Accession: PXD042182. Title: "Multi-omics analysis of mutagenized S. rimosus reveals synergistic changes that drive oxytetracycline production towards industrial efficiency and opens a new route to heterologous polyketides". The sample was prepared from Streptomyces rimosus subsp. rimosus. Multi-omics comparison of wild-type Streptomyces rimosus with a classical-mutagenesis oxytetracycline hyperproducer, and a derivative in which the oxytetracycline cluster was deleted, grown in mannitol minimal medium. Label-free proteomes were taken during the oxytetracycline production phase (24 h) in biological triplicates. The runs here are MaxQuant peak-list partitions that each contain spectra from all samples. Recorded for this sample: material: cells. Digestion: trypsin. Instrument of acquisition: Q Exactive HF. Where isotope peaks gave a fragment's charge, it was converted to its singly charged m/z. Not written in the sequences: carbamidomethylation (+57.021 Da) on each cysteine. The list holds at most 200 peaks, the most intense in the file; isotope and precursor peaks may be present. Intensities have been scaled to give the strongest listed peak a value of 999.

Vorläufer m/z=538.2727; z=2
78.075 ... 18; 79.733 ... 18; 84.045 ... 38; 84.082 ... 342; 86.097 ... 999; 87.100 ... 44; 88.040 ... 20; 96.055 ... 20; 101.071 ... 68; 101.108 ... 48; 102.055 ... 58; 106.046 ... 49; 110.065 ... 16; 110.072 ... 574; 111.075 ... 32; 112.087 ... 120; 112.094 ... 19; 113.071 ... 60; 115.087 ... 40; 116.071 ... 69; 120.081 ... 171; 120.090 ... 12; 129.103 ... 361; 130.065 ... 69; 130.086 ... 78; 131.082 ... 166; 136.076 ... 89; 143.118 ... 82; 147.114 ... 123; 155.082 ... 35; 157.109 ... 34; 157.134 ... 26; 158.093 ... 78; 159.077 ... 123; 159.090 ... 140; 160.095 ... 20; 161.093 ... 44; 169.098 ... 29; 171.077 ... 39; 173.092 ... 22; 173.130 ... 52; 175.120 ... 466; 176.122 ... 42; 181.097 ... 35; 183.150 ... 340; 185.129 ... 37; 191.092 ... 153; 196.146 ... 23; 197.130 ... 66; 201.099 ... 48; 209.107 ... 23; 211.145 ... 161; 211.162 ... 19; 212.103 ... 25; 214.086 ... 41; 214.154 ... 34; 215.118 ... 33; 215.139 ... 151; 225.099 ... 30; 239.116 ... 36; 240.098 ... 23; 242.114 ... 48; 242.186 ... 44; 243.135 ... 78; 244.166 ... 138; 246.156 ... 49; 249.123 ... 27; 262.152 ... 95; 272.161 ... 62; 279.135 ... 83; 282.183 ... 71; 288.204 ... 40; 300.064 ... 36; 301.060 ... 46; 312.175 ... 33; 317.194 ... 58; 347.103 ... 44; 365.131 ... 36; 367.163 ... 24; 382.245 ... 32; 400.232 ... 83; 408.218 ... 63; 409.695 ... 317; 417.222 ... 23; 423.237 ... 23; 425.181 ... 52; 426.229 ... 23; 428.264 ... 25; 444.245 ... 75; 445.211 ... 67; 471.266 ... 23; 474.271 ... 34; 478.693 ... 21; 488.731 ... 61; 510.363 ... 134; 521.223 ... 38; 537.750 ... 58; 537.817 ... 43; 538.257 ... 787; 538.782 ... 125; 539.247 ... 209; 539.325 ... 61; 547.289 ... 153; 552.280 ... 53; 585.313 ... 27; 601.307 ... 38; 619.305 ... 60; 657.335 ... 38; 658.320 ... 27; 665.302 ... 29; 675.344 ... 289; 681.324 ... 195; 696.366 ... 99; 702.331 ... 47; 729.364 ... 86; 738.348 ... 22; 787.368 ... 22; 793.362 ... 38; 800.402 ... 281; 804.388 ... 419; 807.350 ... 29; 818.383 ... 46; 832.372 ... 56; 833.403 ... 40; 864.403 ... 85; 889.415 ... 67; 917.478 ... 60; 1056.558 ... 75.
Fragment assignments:
imm. E-H2O	84.045
imm. L/I	86.097
imm. L/I+i	87.100
imm. Q	101.071
imm. E	102.055
imm. R-NH3	112.087
a2	131.082
y1-H2O	157.109
y1-NH3	158.093
b2	159.077
y1	175.120
y1+i	176.122
a3	244.166
y2	246.156
b3	272.161
y3	317.194
y5	547.289
y6-H2O	657.335
y6-NH3	658.320
y6	675.344
y7-NH3	787.368
y7	804.388
y8	917.478
Suggested sequence: SAIEQTEAAR, probability 0.99
Modified residues: none
Formula: C43H74N14O18
Precursor error: +0.3 ppm
Intensity explained: 30%
Bonds covered: 7 of 9
Observed mass: 1074.531 Da
Residues whose order the peaks leave open: S1-A2, T6-E7